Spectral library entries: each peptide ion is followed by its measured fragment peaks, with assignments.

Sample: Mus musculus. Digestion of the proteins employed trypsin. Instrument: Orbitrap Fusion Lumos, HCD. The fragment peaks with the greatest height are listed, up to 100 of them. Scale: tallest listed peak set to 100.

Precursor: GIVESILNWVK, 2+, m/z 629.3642
111.044(7), 113.059(7), 117.091(2), 120.081(4), 122.481(2)
123.117(4), 130.086(2) y1-17, 131.070(6), 133.086(81), 137.060(5)
143.113(2), 143.118(23) a2, 147.113(3) y1, 151.096(2), 154.932(5)
155.070(9), 168.997(2), 171.113(9) b2, 171.138(15), 172.942(14)
175.096(5), 177.112(21), 178.270(9), 178.364(2), 183.174(3)
190.953(3), 195.122(4), 199.096(6), 199.169(6), 201.123(6)
213.148(20), 213.931(3), 221.138(5), 227.200(100), 229.118(7)
239.149(6), 243.123(7), 246.180(2) y2, 255.232(71), 261.133(2)
269.137(3), 270.181(5) b3, 283.175(7), 283.263(17), 287.149(7)
305.109(3), 311.295(2), 323.120(20), 327.205(2), 330.974(2)
331.175(6), 338.871(2), 341.130(14), 353.216(3), 371.227(4)
375.201(6), 415.254(4), 419.225(2), 420.231(3), 430.709(2)
432.260(5) y3, 452.188(3), 456.795(2), 463.252(3), 491.308(5)
540.857(2), 546.303(9) y4, 581.342(3), 589.335(45), 659.388(10) y5
725.366(2), 772.471(6) y6, 782.907(2), 793.469(3), 793.974(3)
859.504(24) y7, 935.500(11), 979.532(5), 988.547(22) y8, 1031.426(3)
1087.611(11) y9
Chance of being right: 99%

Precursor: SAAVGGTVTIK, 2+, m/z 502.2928
110.071(4), 115.086(4), 120.081(13), 128.082(4), 129.066(9)
129.102(9) y1-18, 130.086(4) y1-17, 131.081(30) a2, 131.117(4), 133.061(5)
136.076(5), 143.081(5), 143.118(20), 146.092(6), 147.113(9) y1
149.045(19), 159.076(34) b2, 161.092(6), 167.055(8), 171.076(4)
171.113(7), 175.119(7), 178.273(8), 185.092(11), 185.165(10)
186.088(4), 187.144(38), 189.087(4), 191.118(11), 197.128(6)
199.180(5), 201.123(4), 207.113(12), 212.103(8) b3-18, 213.159(5)
215.139(10), 219.113(4), 225.098(4), 225.122(5), 230.113(65) b3
239.095(4), 239.113(8), 240.098(23), 254.520(4), 262.151(16)
281.051(35), 295.150(6), 298.175(10), 299.062(55), 301.187(11)
304.162(5), 304.778(5), 311.135(18), 311.152(4), 315.825(4)
344.977(8), 359.028(11), 361.246(6) y3, 375.235(9), 376.209(4)
397.246(4), 415.037(36), 428.741(7), 430.244(7), 431.247(7)
484.254(10), 486.268(5), 488.319(12), 489.322(14), 492.768(100)
551.288(6), 589.294(28), 589.777(6), 603.346(14), 604.349(19)
618.383(8) y6, 626.326(8), 657.391(6) y7-18, 658.320(5), 660.333(5)
664.387(5), 674.382(13), 675.401(94) y7, 682.386(5), 700.360(6)
701.369(7), 745.421(17), 746.422(44), 761.367(19), 769.422(10)
773.417(8), 774.472(31) y8, 789.410(22), 790.352(5), 845.507(23) y9
872.404(7), 889.421(5), 901.486(6), 984.510(4)
Chance of being right: 99%